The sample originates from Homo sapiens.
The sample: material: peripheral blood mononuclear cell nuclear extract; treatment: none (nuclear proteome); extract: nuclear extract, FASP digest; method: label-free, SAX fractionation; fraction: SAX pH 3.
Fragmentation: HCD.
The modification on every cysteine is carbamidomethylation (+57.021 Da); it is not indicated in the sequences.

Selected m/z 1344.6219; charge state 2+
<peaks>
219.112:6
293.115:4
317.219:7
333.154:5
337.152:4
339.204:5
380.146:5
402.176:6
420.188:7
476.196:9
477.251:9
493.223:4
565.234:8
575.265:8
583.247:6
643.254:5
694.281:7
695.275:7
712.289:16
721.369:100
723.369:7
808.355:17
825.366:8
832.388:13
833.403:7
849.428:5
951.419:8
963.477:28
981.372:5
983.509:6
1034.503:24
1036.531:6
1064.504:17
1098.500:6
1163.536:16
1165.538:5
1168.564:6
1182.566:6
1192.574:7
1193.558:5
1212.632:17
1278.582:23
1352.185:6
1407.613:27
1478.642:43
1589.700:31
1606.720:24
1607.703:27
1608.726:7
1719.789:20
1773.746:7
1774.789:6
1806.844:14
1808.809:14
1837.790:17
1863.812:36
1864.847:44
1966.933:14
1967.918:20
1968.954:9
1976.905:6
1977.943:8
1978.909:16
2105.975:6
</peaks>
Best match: AFNSYELGSLQAEDEANQPFCAVK (confidence 99%)
PTMs: only the fixed ones; Mass error: +4.4 ppm; Cleavages seen: 19 of 23; Source protein: Protein kinase C delta type (PRKCD, Q05655); Position in protein: 8-31
Fragment annotation: 317.22 (y3), 477.25 (y4), 721.37 (y6), 849.43 (y7), 963.48 (y8), 1034.50 (y9), 1163.54 (y10), 1278.58 (y11), 1407.61 (y12), 1478.64 (y13), 1606.72 (y14), 1719.79 (y15), 1806.84 (y16), 1976.91 (y18), 2105.98 (y19), 219.11 (b2), 333.15 (b3), 420.19 (b4), 583.25 (b5), 712.29 (b6), 825.37 (b7), 832.39 (y7-NH3), 1589.70 (y14-NH3), 402.18 (b4-H2O), 565.23 (b5-H2O), 694.28 (b6-H2O), 695.28 (b6-NH3), 808.36 (b7-NH3), 951.42 (b9-H2O), 1064.50 (b10-H2O), 1192.57 (b11-H2O), 1193.56 (b11-NH3), 380.15 (int(SYE)), 476.20 (int(PFCA)), 575.27 (int(PFCAV))